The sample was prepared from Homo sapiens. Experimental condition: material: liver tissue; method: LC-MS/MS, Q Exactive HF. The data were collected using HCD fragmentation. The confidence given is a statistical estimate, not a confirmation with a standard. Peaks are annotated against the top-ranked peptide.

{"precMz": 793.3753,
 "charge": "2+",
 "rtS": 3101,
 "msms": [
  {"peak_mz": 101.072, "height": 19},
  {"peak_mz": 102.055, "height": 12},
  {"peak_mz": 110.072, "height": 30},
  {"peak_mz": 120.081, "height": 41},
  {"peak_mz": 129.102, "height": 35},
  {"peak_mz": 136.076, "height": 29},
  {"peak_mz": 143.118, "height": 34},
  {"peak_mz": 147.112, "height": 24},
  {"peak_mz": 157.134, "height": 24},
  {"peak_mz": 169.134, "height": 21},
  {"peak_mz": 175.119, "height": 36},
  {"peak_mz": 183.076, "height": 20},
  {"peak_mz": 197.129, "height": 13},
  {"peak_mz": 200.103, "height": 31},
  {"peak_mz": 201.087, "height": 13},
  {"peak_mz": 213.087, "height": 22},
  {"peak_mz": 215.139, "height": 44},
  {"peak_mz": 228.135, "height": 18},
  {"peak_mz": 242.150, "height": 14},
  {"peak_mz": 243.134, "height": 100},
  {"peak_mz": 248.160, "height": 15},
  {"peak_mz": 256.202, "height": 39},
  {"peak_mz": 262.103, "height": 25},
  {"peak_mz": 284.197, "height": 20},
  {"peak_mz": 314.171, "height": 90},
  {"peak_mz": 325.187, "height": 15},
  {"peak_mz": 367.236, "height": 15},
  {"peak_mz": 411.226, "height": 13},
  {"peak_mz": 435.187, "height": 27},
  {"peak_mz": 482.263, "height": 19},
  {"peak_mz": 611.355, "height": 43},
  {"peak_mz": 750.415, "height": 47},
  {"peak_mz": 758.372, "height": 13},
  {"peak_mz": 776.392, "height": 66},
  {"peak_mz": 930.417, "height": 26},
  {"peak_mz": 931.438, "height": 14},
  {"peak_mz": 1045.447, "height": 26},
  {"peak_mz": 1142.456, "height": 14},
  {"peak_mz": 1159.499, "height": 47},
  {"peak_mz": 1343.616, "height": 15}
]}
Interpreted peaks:
mz,ion
102.055,imm. E
120.081,imm. F
129.102,y(1)-H2O
136.076,imm. Y
147.112,y(1)
183.076,int. EA-H2O
201.087,int. EA
215.139,a(2)
228.135,int. IN
243.134,b(2)
248.160,y(2)
314.171,b(3)
411.226,y(3)
482.263,y(4)
758.372,y(6)
930.417,y(8)
1045.447,y(9)
1142.456,y(10)-NH3
1159.499,y(10)
1343.616,y(12)
Sequence: IEAINN(+0.98)GDFEAYTK
Conf.: 99%
Mods: deamidation on N6; Share of listed intensity explained: 52%; Cleavages seen: 10 of 13; Stretches of unproven order: I1-E2, G7-D8, F9-E10